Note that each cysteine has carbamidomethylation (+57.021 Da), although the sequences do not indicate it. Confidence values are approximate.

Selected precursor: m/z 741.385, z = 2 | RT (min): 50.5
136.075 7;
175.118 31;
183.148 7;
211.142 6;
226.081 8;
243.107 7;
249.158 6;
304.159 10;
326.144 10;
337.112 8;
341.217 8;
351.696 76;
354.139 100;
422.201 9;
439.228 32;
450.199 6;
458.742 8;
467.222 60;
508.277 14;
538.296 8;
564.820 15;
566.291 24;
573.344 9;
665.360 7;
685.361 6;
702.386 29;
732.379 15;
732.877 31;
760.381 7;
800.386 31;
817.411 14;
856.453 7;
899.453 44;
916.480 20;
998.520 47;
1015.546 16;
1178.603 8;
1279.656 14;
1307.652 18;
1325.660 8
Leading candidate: (pyro)-QNQIVVDEIRER (confidence 0.99)
Mods: cyclisation to pyroglutamate on the N-terminus
Molecular formula: C62H104N20O22
Intensity explained: 83%
Bond coverage: 9 of 11
Species: Mus musculus
Neutral mass: 1480.755 Da
Assignments:
136.075 7 = none;
175.118 31 = y1;
183.148 7 = none;
211.142 6 = none;
226.081 8 = b2;
243.107 7 = int. NQ;
249.158 6 = none;
304.159 10 = y2;
326.144 10 = a3;
337.112 8 = b3-NH3;
341.217 8 = int. QIV;
351.696 76 = none;
354.139 100 = b3;
422.201 9 = none;
439.228 32 = a4;
450.199 6 = b4-NH3;
458.742 8 = y7 2+;
467.222 60 = b4;
508.277 14 = y8 2+;
538.296 8 = a5;
564.820 15 = y9 2+;
566.291 24 = b5;
573.344 9 = y4;
665.360 7 = b6;
685.361 6 = y5-NH3;
702.386 29 = y5;
732.379 15 = prec-H2O 2+;
732.877 31 = prec-NH3 2+;
760.381 7 = none;
800.386 31 = y6-NH3;
817.411 14 = y6;
856.453 7 = none;
899.453 44 = y7-NH3;
916.480 20 = y7;
998.520 47 = y8-NH3;
1015.546 16 = y8;
1178.603 8 = b10;
1279.656 14 = a11;
1307.652 18 = b11;
1325.660 8 = none

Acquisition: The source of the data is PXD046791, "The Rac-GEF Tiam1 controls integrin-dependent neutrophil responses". Species sampled: Mus musculus. The study asks how the Rac-GEF Tiam1 controls neutrophil adhesion, migration and effector responses. Proteins binding nucleotide-free GST-Rac1-G15A were pulled down from fMLP-stimulated wild type and Tiam1 knockout mouse neutrophils and identified by mass spectrometry. Sample conditions: material: neutrophils; treatment: fMLP; bait GST-Rac1-G15A; extract: GST-Rac1-G15A pull-down, high-pH reversed-phase fractions. The protein sample was treated with trypsin for digestion. Instrument used: Orbitrap Fusion Lumos. Fragmentation used: HCD.